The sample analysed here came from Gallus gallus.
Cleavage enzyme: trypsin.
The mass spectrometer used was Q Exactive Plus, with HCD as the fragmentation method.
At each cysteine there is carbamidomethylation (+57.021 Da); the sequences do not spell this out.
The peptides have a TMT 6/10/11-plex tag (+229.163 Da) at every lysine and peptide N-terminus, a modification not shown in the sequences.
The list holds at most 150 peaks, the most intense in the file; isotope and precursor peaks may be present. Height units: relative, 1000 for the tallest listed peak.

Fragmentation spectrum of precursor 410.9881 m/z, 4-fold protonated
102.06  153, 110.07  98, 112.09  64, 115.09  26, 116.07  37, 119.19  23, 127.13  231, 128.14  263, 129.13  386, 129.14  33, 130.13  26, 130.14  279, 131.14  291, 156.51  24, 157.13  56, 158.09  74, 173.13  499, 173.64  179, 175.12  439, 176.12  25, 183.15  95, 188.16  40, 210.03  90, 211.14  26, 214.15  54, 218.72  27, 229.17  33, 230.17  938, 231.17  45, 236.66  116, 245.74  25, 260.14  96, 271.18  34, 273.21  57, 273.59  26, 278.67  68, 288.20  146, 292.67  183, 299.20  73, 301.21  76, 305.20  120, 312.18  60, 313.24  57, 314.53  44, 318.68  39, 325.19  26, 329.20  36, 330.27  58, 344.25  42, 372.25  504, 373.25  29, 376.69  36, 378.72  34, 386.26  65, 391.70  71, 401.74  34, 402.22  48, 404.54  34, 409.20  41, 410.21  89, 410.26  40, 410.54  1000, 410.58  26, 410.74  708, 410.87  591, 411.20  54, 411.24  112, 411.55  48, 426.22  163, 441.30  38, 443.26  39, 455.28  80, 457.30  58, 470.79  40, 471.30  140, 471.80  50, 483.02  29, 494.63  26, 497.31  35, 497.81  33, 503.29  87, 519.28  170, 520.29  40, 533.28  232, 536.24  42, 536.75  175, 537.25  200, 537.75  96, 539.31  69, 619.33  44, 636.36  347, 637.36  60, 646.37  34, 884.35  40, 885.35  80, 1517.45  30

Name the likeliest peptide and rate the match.
AAM[Oxidation]EKPINHR, 0.99

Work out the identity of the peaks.
102.06 is immonium E; 110.07 is immonium H; 112.09 is immonium R-NH3; 127.13 is reporter; 128.14 is reporter; 129.13 is reporter; 129.14 is reporter; 130.13 is reporter; 130.14 is reporter; 131.14 is reporter; 158.09 is y1-NH3; 175.12 is y1; 176.12 is y1 iso1; 230.17 is cleaved tag; 231.17 is cleaved tag iso1; 273.21 is a1; 301.21 is b1; 312.18 is y2; 318.68 is y5^2; 344.25 is a2; 372.25 is b2; 373.25 is b2 iso1; 409.20 is y3-NH3; 426.22 is y3; 455.28 is b3-CH4SO; 497.31 is y6^2; 497.81 is y6^2 iso1; 503.29 is b5^2; 519.28 is b3; 539.31 is y4; 619.33 is y5-NH3; 636.36 is y5

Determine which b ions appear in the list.
b1, b2, b3 and b5.

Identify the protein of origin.
Dihydrofolate reductase (DHFR, P00378), residues 123 to 132 (not unique: other genes encoding it, 1).

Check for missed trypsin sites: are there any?
There are none.

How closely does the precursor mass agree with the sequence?
Calculation gives m/z 410.9881, hence an error of -0.1 ppm.